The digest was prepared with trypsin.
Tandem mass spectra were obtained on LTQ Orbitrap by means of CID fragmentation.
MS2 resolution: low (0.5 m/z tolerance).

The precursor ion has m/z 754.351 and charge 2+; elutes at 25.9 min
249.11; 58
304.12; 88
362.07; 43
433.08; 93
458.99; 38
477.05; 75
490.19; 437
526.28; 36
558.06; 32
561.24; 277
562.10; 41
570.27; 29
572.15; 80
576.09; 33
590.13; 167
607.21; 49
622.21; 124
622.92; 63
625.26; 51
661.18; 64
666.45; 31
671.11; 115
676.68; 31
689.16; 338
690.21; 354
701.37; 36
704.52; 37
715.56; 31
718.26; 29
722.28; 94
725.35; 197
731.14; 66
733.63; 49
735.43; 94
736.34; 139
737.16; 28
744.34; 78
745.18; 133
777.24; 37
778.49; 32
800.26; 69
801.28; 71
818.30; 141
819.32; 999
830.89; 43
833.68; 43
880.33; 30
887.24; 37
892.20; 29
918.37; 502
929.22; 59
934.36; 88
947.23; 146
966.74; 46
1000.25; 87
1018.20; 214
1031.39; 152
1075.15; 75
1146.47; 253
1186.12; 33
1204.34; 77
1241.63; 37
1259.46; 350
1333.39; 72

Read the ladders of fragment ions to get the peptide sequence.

Precursor m/z = 754.351, charge = 2+, neutral mass = 1506.687 Da.

Starting from water plus a proton (19.018), the y series reads from the C-terminus:
y2 304.12: +285.10 = possibly E + R, or V + W (order not shown)
y3 433.08: +128.96 = E
y4 490.19: +57.11 = G
y5 561.24: +71.05 = A
y6 690.21: +128.97 = E
y7 819.32: +129.11 = E
y8 918.37: +99.05 = V
y9 1031.39: +113.02 = L/I
y10 1146.47: +115.08 = D
y11 1259.46: +112.99 = L/I
Remainder from the last y ion to MH+: 248.23 = possibly F + T, or M(+15.99) + T (order not shown)

Reading the b ions from the N-terminus, with a proton (1.007) as the start:
b2 249.11: +248.10 = possibly F + T, or M(+15.99) + T (order not shown)
b3 362.07: +112.96 = L/I
b4 477.05: +114.98 = D
b5 590.13: +113.08 = L/I
b6 689.16: +99.03 = V
b7 818.30: +129.14 = E
b8 947.23: +128.93 = E
b9 1018.20: +70.97 = A
b 1204.34: +186.14 = possibly W, or A + D, or E + G, or S + V (order not shown)
b 1333.39: +129.05 = E
From the last b ion up to MH+ less water: 156.29 = R

These singly charged ions give only part of the sequence: (248.10 Da)LDLVEEAGEER. L is written for L/I.

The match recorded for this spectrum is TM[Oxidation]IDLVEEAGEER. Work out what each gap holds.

Gap 248.10 -> TM[Oxidation] (248.083)
The whole peptide comes to 1506.687 Da, against 1506.687 measured.

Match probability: 99%
Interpreted peaks: 249.11 b2; 304.12 y2; 362.07 b3; 433.08 y3; 458.99 b4-H2O; 477.05 b4; 490.19 y4; 561.24 y5; 572.15 b5-H2O; 590.13 b5; 671.11 b6-H2O; 689.16 b6; 690.21 y6; 745.18 parent-H2O++; 800.26 b7-H2O; 818.30 b7; 819.32 y7; 918.37 y8; 929.22 b8-H2O; 947.23 b8; 1000.25 b9-H2O; 1018.20 b9; 1031.39 y9; 1146.47 y10; 1204.34 b11; 1241.63 y11-H2O; 1259.46 y11; 1333.39 b12